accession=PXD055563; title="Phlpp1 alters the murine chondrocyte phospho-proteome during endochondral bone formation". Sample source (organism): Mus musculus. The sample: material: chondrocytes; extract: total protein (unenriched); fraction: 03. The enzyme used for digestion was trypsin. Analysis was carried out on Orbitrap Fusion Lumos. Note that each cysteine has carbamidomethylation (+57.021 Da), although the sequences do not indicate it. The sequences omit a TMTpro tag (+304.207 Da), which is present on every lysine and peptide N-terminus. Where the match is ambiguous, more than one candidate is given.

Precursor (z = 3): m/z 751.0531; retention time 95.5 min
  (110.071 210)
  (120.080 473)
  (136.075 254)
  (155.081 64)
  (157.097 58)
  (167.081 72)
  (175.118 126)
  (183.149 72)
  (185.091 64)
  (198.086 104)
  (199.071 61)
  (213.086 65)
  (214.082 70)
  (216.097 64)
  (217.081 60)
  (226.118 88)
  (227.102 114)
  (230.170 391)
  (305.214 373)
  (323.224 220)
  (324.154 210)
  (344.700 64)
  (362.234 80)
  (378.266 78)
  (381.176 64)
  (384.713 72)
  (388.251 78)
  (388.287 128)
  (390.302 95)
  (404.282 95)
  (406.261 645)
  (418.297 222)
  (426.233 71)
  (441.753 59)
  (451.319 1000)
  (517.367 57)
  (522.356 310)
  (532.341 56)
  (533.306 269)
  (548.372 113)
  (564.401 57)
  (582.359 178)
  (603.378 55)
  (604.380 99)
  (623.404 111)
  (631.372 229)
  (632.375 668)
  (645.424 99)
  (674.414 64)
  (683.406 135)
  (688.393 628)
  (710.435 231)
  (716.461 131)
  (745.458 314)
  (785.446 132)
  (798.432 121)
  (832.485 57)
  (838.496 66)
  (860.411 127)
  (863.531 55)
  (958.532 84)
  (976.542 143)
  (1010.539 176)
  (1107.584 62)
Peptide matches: {"PMVISSGMQSMDTMK": "very strong"}
Molecular formula: C82[13C]14H165N19[15N]4O29S4 | Precursor error: -0.1 ppm | Backbone bonds with an ion: 10 of 14 | Protein: N-acetylneuraminate-9-phosphate synthase (Nans, Q99J77) | Species: Mus musculus | Order taken from the database: P1-M2, S6-G7, Q9-M11
Labelled peaks:
  451.319 y1
  632.375 b3
  305.214 cleaved tag
  745.458 b4
  533.306 b2
  582.359 y2
  976.542 b7
  683.406 y3
  798.432 y4
  604.380 a3
  958.532 b7-H2O
  1107.584 b8
  832.485 b5